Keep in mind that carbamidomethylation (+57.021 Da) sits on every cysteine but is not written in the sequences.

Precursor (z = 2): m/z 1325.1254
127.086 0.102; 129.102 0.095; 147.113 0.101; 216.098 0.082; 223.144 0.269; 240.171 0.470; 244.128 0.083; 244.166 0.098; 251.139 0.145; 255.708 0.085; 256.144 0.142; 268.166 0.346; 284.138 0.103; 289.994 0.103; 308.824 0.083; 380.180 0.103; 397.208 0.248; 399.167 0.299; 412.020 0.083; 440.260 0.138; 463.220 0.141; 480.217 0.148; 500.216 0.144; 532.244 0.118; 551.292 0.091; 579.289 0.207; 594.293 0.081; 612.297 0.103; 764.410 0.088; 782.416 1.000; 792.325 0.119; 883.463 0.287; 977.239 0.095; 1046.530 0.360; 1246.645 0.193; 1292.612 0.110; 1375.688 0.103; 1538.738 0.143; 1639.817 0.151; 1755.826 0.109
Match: [Delta:H(2)C(2)]-QLETNPWDTYESIYTPGSTHVGK
Reliability: fairly confident, 85%
Other candidates: other [doubtful, 15%]
Monoisotopic mass: 2648.2395 Da
Matched intensity: 77%
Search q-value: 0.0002
Residues the ladder does not order: Q1-L2, T4-N5, P6-T9, S12-I13, P16-T19, H20-G22
Annotation: y1 +K (147.113) | y4 +HVG (440.260) | y8 (782.416) | y9 +T (883.463) | y10 +Y (1046.530) | y12 +SI (1246.645) | y13 +E (1375.688) | y14 +Y (1538.738) | b2 +[Delta:H(2)C(2)]-QL (268.166) | b3 +E (397.208) | b5 +TN (612.297) | y1-H2O (129.102) | y8-H2O (764.410) | b2-NH3 (251.139) | b3-NH3 (380.180) | b5-H2O (594.293) | a1 (127.086) | a2 (240.171) | internal TN (216.098) | internal PW-CO (256.144) | internal PW (284.138) | internal PWD (399.167) | internal PGSTH (480.217) | internal PWDT (500.216) | internal PGSTHV (579.289) | internal PWDTYE (792.325)

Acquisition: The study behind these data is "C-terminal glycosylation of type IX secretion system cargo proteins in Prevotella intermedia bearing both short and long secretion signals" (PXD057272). Organism of origin: Prevotella intermedia ATCC 25611 = DSM 20706. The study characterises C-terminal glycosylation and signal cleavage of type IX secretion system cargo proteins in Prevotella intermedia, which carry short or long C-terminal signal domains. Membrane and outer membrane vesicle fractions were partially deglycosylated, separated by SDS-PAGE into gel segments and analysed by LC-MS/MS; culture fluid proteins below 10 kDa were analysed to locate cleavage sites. Recorded for this sample: strain: ATCC 25611; medium: brain-heart infusion and tryptic soy broth with hemin, vitamin K and cysteine; time: 24 h growth. Digestion enzyme: trypsin. These spectra were measured on Orbitrap Fusion Lumos.